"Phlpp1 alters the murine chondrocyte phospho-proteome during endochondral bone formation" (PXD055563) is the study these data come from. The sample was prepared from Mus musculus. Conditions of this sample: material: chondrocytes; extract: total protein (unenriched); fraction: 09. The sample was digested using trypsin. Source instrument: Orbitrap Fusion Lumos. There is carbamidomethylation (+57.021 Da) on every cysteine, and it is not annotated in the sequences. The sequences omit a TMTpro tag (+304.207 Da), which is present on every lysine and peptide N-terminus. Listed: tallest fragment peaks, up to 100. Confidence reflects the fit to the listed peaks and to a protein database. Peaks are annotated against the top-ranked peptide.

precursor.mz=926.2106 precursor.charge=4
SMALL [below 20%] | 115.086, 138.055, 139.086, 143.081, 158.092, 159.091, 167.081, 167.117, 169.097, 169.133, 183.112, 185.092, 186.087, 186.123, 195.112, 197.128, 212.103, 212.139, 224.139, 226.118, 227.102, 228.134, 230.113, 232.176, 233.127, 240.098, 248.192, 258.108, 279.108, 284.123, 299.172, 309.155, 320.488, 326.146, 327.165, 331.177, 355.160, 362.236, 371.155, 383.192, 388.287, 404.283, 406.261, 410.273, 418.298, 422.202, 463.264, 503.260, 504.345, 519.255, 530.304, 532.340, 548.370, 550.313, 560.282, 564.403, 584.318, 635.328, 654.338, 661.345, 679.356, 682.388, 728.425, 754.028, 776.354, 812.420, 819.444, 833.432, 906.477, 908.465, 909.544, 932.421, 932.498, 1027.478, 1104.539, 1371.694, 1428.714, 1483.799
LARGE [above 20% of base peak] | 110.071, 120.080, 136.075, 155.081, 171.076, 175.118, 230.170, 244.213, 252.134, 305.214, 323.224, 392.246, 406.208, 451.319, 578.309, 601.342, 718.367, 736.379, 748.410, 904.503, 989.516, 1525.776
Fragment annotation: 120.080 imm F, 158.092 y1-NH3, 175.118 y1, 228.134 int GLG, 240.098 int P[Oxidation]GS-H2O, 252.134 int GPP, 258.108 int P[Oxidation]GS, 299.172 int LGQ, 305.214 tag ion, 309.155 int GPPG, 355.160 int PP[Oxidation]GS, 371.155 int P[Oxidation]GSP[Oxidation], 392.246 b1, 406.208 int PGPPG, 422.202 int P[Oxidation]GPPG, 503.260 int PPGPPG, 519.255 int P[Oxidation]GPPGP, 530.304 y5, 550.313 a3, 578.309 b3, 584.318 y6-NH3, 601.342 y6, 661.345 b4-H2O, 679.356 b4, 736.379 b5, 748.410 y7, 819.444 y8, 833.432 b6, 904.503 a7, 906.477 y9, 932.498 b7, 989.516 b8
Peptide call: SGETGPVGPP[Oxidation]GSP[Oxidation]GPPGPPGPPGP[Oxidation]GIDMSAFAGLGQR
How sure: 10%
Other candidates: SGETGPVGPP[Oxidation]GSPGPPGPPGPP[Oxidation]GP[Oxidation]GIDMSAFAGLGQR 5%; SGETGPVGPP[Oxidation]GSPGPP[Oxidation]GPPGPPGP[Oxidation]GIDMSAFAGLGQR 5%; SGETGPVGPP[Oxidation]GSPGPPGPP[Oxidation]GPPGP[Oxidation]GIDMSAFAGLGQR 5%
The site of the modification is ambiguous.
Neutral mass: 3700.813 Da